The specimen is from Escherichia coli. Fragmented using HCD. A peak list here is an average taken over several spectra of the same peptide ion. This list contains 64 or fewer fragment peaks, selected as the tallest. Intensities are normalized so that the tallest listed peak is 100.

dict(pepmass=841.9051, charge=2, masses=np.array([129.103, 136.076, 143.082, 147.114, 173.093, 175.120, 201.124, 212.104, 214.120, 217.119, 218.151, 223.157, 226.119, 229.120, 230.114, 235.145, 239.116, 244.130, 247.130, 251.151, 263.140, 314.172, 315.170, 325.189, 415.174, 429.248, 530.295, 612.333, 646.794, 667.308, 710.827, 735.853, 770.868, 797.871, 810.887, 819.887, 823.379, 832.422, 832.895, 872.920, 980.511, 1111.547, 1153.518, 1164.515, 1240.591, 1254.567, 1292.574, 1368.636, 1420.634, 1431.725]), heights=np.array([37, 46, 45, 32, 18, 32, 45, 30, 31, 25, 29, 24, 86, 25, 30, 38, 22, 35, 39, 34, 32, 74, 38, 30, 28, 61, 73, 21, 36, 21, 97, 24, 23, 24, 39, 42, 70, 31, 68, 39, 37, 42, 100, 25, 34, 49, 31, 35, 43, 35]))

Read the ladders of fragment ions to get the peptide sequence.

Precursor m/z 841.9051 at 2+ works out to 1681.796 Da neutral mass.

y-ion series, C-terminus onward, starting at 19.018 (water plus a proton):
y1 147.114: +128.096 = K
y2 218.151: +71.037 = A
y4 429.248: +211.097 = a gap consistent with N + P
y5 530.295: +101.047 = T
y6 667.308: +137.013 = D(+21.98)
y ion 980.511: +313.203 = an unresolved gap
y ion 1111.547: +131.036 = M
y ion 1240.591: +129.044 = E
y ion 1368.636: +128.045 = Q
MH+ exceeds the last y ion by 314.17, corresponding to a gap consistent with K + W

Reading from the N-terminal end, the b series starts at a proton (1.007):
b2 143.082: +142.075 = tentatively A + A
b3 214.120: +71.038 = A
b4 315.170: +101.050 = T
b ion 1153.518: +838.348 = an unresolved gap
b ion 1254.567: +101.049 = T

What the steps support is [gap 142.075]ATQEM[gap 313.203]D[Cation:Na]T[gap 211.097]AK; they leave the rest open.

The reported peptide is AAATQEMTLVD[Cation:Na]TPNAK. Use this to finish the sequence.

142.075 = AA (calculated 142.074)
313.203 = TLV (calculated 313.200)
211.097 = PN (calculated 211.096)
Peptide mass: 1681.796 Da (calculated).

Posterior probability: 0.99
Marked peaks:
y1: 147.114
y2: 218.151
y4: 429.248
y5: 530.295
y6: 667.308
y9: 980.511
y10: 1111.547
y11: 1240.591
y12: 1368.636
y14++: 770.868
b2: 143.082
b3: 214.120
b4: 315.170
b11: 1153.518
b12: 1254.567
y1-H2O: 129.103
y2-NH3: 201.124
y15-NH3++: 797.871
p-H2O++: 832.895
internal-AAT-H2O: 226.119
internal-AAT: 244.130